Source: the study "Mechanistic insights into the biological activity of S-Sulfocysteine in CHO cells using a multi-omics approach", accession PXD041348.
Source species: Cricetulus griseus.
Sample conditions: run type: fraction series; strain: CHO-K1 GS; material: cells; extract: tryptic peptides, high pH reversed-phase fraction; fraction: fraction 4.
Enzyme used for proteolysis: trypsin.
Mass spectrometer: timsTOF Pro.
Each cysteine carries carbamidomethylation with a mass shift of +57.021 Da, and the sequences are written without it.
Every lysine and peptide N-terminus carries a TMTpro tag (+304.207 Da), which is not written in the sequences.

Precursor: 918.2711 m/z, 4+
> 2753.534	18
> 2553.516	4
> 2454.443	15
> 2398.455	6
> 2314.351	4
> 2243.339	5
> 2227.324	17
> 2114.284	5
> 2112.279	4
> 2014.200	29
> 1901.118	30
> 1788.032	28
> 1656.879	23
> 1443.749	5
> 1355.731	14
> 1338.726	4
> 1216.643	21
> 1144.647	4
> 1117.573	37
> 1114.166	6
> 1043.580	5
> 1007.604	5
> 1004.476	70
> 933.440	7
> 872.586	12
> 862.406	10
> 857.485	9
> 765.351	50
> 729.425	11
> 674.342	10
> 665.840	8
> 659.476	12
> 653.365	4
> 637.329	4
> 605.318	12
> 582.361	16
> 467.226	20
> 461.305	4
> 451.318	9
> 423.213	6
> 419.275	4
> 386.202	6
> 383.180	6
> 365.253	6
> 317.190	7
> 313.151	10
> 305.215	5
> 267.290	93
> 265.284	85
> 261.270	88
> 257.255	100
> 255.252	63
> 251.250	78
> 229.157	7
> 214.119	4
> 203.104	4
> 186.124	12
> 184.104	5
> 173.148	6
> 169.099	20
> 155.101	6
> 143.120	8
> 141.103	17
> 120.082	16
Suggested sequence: NGECPAALVGGINVLLKPNTSVQFMK (confidence 99%)
Calculated mass: 3669.0568 Da; Share of listed intensity explained: 40%; Backbone bonds with an ion: 18 of 25; Measured neutral mass: 3669.055 Da
Fragment annotation:
mz,ion
451.318,y1
582.361,y2
729.425,y3
857.485,y4
1043.580,y6
1144.647,y7
1355.731,y9
1788.032,y10
1901.118,y11
2014.200,y12
1007.604,y12^2
2227.324,y14
1114.166,y14^2
2454.443,y17
2553.516,y18
605.318,b3
765.351,b4
862.406,b5
933.440,b6
1004.476,b7
1117.573,b8
1216.643,b9
1443.749,b12
1656.879,b14
1338.726,y9-NH3
214.119,internal VGG
313.151,internal PNT
659.476,internal LLK
120.082,imm(F)
305.215,intact tag